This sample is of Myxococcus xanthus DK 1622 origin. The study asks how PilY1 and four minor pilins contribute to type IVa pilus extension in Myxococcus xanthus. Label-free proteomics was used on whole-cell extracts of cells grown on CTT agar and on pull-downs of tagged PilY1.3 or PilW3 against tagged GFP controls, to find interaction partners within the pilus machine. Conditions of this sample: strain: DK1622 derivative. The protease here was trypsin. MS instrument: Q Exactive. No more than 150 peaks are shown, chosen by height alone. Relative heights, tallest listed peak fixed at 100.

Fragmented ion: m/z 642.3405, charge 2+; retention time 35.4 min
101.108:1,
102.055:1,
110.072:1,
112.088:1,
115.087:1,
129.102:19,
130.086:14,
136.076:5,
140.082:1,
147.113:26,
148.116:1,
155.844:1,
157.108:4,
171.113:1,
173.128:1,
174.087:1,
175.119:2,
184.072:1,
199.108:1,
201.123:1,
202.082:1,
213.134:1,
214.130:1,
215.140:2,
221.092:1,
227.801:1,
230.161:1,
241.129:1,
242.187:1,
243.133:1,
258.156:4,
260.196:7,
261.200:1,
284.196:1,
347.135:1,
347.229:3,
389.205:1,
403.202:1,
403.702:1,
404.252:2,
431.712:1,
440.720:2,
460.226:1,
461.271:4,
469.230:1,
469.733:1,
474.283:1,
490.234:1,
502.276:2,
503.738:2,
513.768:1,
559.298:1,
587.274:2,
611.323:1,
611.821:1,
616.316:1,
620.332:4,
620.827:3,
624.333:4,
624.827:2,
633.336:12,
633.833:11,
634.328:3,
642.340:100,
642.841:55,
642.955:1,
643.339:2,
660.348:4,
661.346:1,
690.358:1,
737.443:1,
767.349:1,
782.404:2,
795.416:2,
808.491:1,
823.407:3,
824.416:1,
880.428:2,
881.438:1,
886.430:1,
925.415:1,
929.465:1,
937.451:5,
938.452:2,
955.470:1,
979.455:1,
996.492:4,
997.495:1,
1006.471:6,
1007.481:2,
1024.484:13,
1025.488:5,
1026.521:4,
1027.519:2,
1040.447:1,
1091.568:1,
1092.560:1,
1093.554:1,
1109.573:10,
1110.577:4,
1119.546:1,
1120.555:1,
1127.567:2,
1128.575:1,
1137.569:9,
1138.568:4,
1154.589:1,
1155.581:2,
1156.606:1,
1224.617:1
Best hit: RTPFGTYGGSLK, 99%
Molecular formula: C58H90N16O17
Monoisotopic mass: 1282.6670 Da
Share of listed intensity explained: 90%
Source protein: Beta-ketothiolase (bktB, Q1D003)
Neutral mass: 1282.666 Da
Ions assigned: y_1 at 147.113, y_2 at 260.196, y_3 at 347.229, y_4 at 404.252, y_5 at 461.271, y_6 at 624.333, y_8 at 782.404, y_9 at 929.465, y_10 at 1026.521, y_10^2 at 513.768, y_11 at 1127.567, b_2 at 258.156, b_4 at 502.276, b_5 at 559.298, b_6 at 660.348, b_7 at 823.407, b_8 at 880.428, b_8^2 at 440.720, b_9 at 937.451, b_9^2 at 469.230, b_10 at 1024.484, b_11 at 1137.569, y_1-H2O at 129.102, y_1-NH3 at 130.086, y_2-H2O at 242.187, y_11-H2O at 1109.573, b_2-NH3 at 241.129, b_7-H2O^2 at 403.202, b_8-H2O^2 at 431.712, b_9-H2O^2 at 460.226, b_10-H2O at 1006.471, b_10-H2O^2 at 503.738, b_11-H2O at 1119.546, a_2 at 230.161, a_4 at 474.283, a_7 at 795.416, a_10 at 996.492, parent-H2O^2 at 633.336, parent^2 at 642.340, internal TP-CO at 171.113, internal SL-CO at 173.128, internal GGS-H2O at 184.072, internal TP at 199.108, internal SL at 201.123, internal GGS at 202.082, internal YG at 221.092, Imm-K at 101.108, Imm-R-NH3 at 112.088, Imm-Y at 136.076, y_1 isotope at 148.116, y_2 isotope at 261.200, b_7-H2O^2 isotope at 403.702, b_9^2 isotope at 469.733, parent-H2O^2 isotope at 633.833, parent^2 isotope at 642.841, parent^2 2nd isotope at 643.339, b_6 isotope at 661.346, b_7 isotope at 824.416, b_8 isotope at 881.438, b_9 isotope at 938.452, a_10 isotope at 997.495, b_10-H2O isotope at 1007.481, b_10 isotope at 1025.488, y_10 isotope at 1027.519, y_11-H2O isotope at 1110.577, b_11-H2O isotope at 1120.555, y_11 isotope at 1128.575, b_11 isotope at 1138.568